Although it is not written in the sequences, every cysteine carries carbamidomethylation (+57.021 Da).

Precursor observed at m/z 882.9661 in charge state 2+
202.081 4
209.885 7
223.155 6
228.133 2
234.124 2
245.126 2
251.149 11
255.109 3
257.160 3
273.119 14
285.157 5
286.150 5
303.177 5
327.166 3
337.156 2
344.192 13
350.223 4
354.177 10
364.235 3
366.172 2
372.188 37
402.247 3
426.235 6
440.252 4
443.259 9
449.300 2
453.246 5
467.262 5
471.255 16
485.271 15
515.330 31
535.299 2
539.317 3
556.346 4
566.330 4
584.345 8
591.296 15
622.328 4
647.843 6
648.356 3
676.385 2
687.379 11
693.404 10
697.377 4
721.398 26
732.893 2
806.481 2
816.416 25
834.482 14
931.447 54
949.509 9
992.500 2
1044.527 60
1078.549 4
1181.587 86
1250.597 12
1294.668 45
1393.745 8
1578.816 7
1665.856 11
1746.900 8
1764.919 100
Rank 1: VSGGAVLHIDEGDLVQR
Estimated confidence: 0.99
Close rivals: none found
Modifications: none
Molecular formula: C75H125N23O26
From protein: DNA-directed RNA polymerase subunit beta' (rpoC2, B1XHW1)
Position in protein: 954-970
Observed mass: 1763.918 Da
Residues whose order the peaks leave open: G12-D13, Q16-R17
Annotated peaks:
ion	m/z
y2 +QR	303.18
y3 +V	402.25
y4 +L	515.33
y6 +GD	687.38
y7 +E	816.42
y8 +D	931.45
y9 +I	1044.53
y10 +H	1181.59
y10^2	591.30
y11 +L	1294.67
y11^2	647.84
y12 +V	1393.75
y12^2	697.38
y13^2 +A	732.89
y15 +GG	1578.82
y16 +S	1665.86
b5	372.19
b6 +V	471.26
b7 +L	584.35
b8 +H	721.40
b9 +I	834.48
b10 +D	949.51
b11 +E	1078.55
b13 +GD	1250.60
y2-NH3	286.15
b5-H2O	354.18
b6-H2O	453.25
b7-H2O	566.33
a5	344.19
a6	443.26
a7	556.35
a8	693.40
precursor	1764.92
SGG internal	202.08
LH-CO internal	223.16
VQ internal	228.13
LH internal	251.15
SGGA internal	273.12
GGAV internal	285.16
LHI internal	364.24

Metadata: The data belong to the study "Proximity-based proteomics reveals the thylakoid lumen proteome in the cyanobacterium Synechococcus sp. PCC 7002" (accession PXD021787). The study's record names Synechococcus sp. and Picosynechococcus sp. PCC 7002. Conditions of this sample: strain: PCC 7002; material: cells; medium: A+ medium, 37 °C, continuous light; treatment: biotin-phenol 2.5 mM 30 min then H2O2 10 mM 1 min (APEX2 labelling); extract: streptavidin enrichment of biotinylated proteins, on-bead trypsin digest. Digestion: trypsin. Mass spectrometer used: Q Exactive HF-X. Peaks come from MaxQuant's processed lists, in which most multiply charged fragments are given as 1+.